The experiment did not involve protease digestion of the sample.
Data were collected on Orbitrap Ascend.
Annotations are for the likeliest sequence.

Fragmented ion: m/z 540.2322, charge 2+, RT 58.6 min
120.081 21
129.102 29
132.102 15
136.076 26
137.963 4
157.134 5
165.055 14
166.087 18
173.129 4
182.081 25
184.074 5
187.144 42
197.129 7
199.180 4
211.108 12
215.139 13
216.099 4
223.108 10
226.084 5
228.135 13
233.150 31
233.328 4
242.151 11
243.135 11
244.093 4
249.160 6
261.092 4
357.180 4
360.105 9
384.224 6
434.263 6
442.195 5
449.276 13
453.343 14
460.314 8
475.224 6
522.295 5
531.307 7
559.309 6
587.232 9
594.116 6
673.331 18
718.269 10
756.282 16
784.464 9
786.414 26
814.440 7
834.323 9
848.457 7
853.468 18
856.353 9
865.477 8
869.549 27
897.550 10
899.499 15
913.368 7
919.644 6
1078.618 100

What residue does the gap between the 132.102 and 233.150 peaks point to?
The spacing of 101.048 matches threonine (T), whose residue mass is 101.048.

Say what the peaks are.
132.102 y1, 233.150 y2, 228.135 b2, 587.232 b5, 718.269 b6, 215.139 y2-H2O, 475.224 y4-H2O, 834.323 y7-H2O, 211.108 b2-NH3

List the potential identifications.
VQDEDMETL
Assignment confidence: firm, 99%

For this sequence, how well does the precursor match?
That is an error of +0.9 ppm, since the calculated m/z is 540.2317.

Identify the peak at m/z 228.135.
Peak at m/z 228.135, assigned b2: the first 2 residues (VQ), charge 1+.

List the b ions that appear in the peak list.
b2, b5 and b6.